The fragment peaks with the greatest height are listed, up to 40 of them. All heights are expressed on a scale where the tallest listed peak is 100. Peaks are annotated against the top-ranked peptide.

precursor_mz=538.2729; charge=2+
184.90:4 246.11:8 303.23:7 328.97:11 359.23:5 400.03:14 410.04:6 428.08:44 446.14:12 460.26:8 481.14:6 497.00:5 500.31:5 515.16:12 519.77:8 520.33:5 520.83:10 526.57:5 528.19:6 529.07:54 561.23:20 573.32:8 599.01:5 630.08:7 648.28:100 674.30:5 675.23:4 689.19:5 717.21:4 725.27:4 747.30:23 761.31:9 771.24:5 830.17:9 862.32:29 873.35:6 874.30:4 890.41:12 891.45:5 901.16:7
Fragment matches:
ion	m/z
y2	246.11
y3	359.23
y4	446.14
y5	561.23
y6	648.28
y7	747.30
y8	862.32
y9 2+	481.14
b4	328.97
b5	428.08
b6	515.16
b7	630.08
b8	717.21
b9	830.17
b5-H2O	410.04
a8	689.19
a10	873.35
precursor-H2O 2+	529.07
Possible identities:
1. GGVDVSDSLAR 99%
Modified residues: none | Molecular formula: C43H74N14O18 | Monoisotopic mass: 1074.5306 Da | Explained intensity: 71% | Bond coverage: 8 of 10 | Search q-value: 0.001 | Source protein: Type 2 DNA topoisomerase 6 subunit B (top6B, Q9HR31) | Residues: 691-701 | Neutral mass: 1074.531 Da

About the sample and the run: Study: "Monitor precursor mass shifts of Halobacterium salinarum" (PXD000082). Species listed for the study: Halobacterium salinarum and Homo sapiens. The study monitors systematic precursor mass shifts in high-resolution LC-MS/MS proteomics data, using tryptic digests of Halobacterium salinarum NRC-1 lysates, including a gas vesicle-depleted lysate, and human lung adenocarcinoma cell line lysates. This run is a gas vesicle-depleted lysate of H. salinarum NRC-1. Sample conditions: strain: NRC-1; material: gas vesicle-depleted cell lysate; medium: complex Halobacterium medium with trace metals (CM+). enzyme=trypsin. Measured on LTQ Orbitrap (CID). Fragment masses are of low resolution, good to about 0.5 m/z.